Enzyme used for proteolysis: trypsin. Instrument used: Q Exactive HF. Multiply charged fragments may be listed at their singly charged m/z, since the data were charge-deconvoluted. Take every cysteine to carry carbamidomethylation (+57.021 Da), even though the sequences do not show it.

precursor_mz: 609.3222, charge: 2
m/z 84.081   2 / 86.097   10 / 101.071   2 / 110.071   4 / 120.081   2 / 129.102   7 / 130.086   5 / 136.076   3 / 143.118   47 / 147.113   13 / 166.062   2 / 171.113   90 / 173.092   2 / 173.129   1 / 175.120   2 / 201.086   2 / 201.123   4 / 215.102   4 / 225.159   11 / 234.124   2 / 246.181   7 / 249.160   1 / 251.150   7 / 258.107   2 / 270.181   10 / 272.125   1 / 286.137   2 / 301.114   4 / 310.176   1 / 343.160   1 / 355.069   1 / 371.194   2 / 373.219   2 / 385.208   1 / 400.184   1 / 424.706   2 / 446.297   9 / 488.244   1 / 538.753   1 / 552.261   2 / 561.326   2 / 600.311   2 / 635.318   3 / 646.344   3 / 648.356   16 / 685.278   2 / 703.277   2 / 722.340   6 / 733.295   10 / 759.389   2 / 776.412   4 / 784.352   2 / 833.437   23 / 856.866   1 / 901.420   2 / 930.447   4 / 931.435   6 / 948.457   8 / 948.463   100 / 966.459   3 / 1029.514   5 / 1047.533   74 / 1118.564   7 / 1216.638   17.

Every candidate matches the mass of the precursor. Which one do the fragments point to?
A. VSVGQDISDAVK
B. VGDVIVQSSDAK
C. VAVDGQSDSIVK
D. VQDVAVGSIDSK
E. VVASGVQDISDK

C, namely VAVDGQSDSIVK. The b and y ions that match come to 4 for A, 4 for B, 13 for C, 4 for D and 4 for E.

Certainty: 99%
Fragment annotation:
- Imm-K-NH3, 84.081
- Imm-L/I, 86.097
- Imm-Q, 101.071
- y1-H2O, 129.102
- y1-NH3, 130.086
- a2, 143.118
- y1, 147.113
- b2, 171.113
- int(SI-CO), 173.129
- int(SI), 201.123
- int(VD), 215.102
- y2, 246.181
- b3, 270.181
- int(VDG), 272.125
- int(DGQ), 301.114
- int(AVDG), 343.160
- b4, 385.208
- int(VDGQ), 400.184
- y4, 446.297
- y5, 561.326
- p-H2O²⁺, 600.311
- y6, 648.356
- y7-NH3, 759.389
- y7, 776.412
- y8, 833.437
- y9-H2O, 930.447
- y9-NH3, 931.435
- y9, 948.463
- y10-H2O, 1029.514
- y10, 1047.533
- y11, 1118.564